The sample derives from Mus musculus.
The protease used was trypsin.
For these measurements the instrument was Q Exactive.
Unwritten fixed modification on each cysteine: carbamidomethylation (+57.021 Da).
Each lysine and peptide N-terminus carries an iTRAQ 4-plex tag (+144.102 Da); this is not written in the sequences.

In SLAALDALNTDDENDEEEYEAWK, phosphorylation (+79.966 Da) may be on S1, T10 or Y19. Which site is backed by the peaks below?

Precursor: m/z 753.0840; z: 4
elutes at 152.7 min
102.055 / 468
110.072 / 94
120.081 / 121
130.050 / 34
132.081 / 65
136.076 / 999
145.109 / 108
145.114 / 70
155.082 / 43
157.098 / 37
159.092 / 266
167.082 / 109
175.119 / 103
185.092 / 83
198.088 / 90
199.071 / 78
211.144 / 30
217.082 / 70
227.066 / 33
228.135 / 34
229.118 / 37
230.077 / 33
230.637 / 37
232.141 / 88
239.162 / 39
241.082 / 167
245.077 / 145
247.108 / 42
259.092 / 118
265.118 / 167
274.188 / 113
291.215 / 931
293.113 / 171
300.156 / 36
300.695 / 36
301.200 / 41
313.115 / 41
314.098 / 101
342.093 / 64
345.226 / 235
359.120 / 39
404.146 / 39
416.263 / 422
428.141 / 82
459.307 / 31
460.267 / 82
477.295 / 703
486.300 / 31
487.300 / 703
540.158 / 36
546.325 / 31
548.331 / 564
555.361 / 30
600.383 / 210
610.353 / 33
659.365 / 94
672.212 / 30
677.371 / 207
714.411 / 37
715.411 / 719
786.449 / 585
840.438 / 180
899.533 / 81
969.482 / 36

What is seen for b4+ at 487.300, b6+ at 715.411 and b7+ at 786.449 fits T10 and does not fit S1. y5+ at 840.438 and y6+ at 969.482 can be explained by T10 but not by Y19. The site of modification is T10; the peptide is SLAALDALNT(ph)DDENDEEEYEAWK.

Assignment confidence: 99%
Interpreted peaks: 136.076 Imm-Y; 291.215 y1+; 715.411 b6+; 477.295 y2+; 487.300 b4+; 786.449 b7+; 548.331 y3+; 102.055 Imm-E; 416.263 b3+; 159.092 Imm-W; 345.226 b2+; 600.383 b5+; 677.371 y4+; 840.438 y5+; 293.113 internal EY; 265.118 internal EY-CO; 241.082 internal EE-H2O; 245.077 internal DE; 259.092 internal EE; 274.188 y1-NH3+; 145.109 tag ion; 659.365 y4-H2O+; 232.141 b1+; 460.267 y2-NH3+; 899.533 b8+; 217.082 internal DE-CO; 359.120 internal DEN; 230.637 y2-NH3++; 229.118 internal LD; 969.482 y6+; 300.156 internal ALD; 228.135 internal LN; 230.077 internal ND; 227.066 internal DE-H2O; 459.307 a4+